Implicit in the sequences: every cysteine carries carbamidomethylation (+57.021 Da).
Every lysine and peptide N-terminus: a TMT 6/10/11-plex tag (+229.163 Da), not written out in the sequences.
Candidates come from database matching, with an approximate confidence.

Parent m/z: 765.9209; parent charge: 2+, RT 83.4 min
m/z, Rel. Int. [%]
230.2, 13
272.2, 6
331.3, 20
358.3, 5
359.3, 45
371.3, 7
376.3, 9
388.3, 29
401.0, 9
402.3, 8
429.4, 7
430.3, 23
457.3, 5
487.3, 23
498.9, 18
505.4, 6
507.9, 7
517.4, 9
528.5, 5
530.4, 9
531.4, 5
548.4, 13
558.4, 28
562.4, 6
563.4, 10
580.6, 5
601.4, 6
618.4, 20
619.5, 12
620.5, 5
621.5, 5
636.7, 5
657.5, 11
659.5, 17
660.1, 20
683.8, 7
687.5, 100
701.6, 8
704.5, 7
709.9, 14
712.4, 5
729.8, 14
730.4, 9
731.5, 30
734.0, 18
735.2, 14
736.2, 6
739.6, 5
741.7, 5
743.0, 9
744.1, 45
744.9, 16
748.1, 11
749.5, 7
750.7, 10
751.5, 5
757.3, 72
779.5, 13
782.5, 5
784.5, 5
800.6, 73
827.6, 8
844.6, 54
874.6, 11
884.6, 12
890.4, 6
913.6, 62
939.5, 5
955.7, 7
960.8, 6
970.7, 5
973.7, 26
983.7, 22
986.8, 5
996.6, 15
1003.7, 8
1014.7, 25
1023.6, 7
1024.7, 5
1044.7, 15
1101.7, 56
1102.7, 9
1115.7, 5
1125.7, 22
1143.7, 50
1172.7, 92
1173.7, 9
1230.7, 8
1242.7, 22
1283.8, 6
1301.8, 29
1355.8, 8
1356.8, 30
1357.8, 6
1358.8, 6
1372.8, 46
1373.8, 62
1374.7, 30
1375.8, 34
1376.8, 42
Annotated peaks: 388.3 [y3 +VNR] | 517.4 [y4 +E] | 618.4 [y5 +T] | 731.5 [y6 +L] | 844.6 [y7 +L] | 973.7 [y8 +E] | 1044.7 [y9 +A] | 1101.7 [y10 +G] | 1172.7 [y11 +A] | 359.3 [b1 +E] | 430.3 [b2 +A] | 487.3 [b3 +G] | 558.4 [b4 +A] | 687.5 [b5 +E] | 800.6 [b6 +L] | 913.6 [b7 +L] | 1014.7 [b8 +T] | 1143.7 [b9 +E] | 1242.7 [b10 +V] | 1356.8 [b11 +N] | 272.2 [y2-17] | 371.3 [y3-17] | 601.4 [y5-17] | 827.6 [y7-17] | 955.7 [y8-18] | 782.5 [b6-18] | 996.6 [b8-18] | 1125.7 [b9-18] | 331.3 [a1] | 402.3 [a2] | 530.4 [a4] | 659.5 [a5] | 1115.7 [a9] | 757.3 [parent-18^2] | 1102.7 [y10 isotope] | 1173.7 [y11 isotope] | 1357.8 [b11 isotope]
Hits:
1. EAGAELLTEVNR (near certain)
Formula: C62[13C]4H112N17[15N]O23
Monoisotopic mass: 1529.8252 Da
Intensity explained: 57%
Bonds covered: 11 of 11
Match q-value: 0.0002
From protein: Kinesin-like protein KIF7 (KIF7, Q2M1P5)
Protein's organism: Homo sapiens

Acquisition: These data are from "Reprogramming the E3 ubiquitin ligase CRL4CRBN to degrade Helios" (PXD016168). The sample material stems from Homo sapiens. Sample conditions: run type: fraction series; strain: Jurkat; material: cells; health: T-cell acute lymphoblastic leukemia cell line; time: 4 hours; tmt channels: vehicle (DMSO) x3, ALV1 1 µM, ALV2 1 µM; fraction: 22. Enzyme used for proteolysis: trypsin. MS instrument: Orbitrap Fusion Lumos | fragmentation: CID. The fragment scans are low resolution (about ±0.5 m/z).